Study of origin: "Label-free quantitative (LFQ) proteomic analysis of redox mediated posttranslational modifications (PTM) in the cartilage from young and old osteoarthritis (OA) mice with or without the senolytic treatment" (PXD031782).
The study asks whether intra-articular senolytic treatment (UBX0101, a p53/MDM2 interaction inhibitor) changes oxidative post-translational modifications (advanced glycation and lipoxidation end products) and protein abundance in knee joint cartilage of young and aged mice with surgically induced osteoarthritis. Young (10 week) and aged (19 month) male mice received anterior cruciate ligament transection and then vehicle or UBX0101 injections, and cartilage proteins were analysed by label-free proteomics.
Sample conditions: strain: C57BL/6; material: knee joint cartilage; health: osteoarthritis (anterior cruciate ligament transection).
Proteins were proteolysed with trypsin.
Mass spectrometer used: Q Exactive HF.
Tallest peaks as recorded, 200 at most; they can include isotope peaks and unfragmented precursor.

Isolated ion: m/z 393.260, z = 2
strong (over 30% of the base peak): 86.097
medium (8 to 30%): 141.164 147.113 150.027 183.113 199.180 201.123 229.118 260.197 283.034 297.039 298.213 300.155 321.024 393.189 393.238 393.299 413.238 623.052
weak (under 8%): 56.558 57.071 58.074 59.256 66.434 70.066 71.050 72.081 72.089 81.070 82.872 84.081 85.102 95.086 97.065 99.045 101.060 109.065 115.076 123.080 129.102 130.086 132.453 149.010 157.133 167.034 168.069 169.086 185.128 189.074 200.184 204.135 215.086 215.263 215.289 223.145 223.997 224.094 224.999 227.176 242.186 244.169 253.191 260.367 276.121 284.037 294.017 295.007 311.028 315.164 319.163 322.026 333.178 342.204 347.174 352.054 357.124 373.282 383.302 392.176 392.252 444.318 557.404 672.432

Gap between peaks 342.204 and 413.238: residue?
They sit 71.034 apart, and that matches alanine (A) (residue mass 71.037).

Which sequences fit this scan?
LDLALIK (prob. 99%)

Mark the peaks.
imm. K-NH3 84.081
imm. L/I 86.097
y1-H2O+ 129.102
y1-NH3+ 130.086
y1+ 147.113
LA-CO internal 157.133
LA internal 185.128
LI-CO internal 199.180
LI-CO internal isotope 200.184
a2+ 201.123
LI internal 227.176
b2+ 229.118
y2-H2O+ 242.186
y2+ 260.197
LAL internal 298.213
DLA internal 300.155
b3+ 342.204
y3+ 373.282
b4+ 413.238
y4+ 444.318
y5+ 557.404
y6+ 672.432

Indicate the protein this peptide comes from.
Serine protease HTRA4 (Htra4, A2RT60), residues 253 to 259.

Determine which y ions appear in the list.
y1, y2, y3, y4, y5 and y6.

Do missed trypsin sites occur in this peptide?
None present.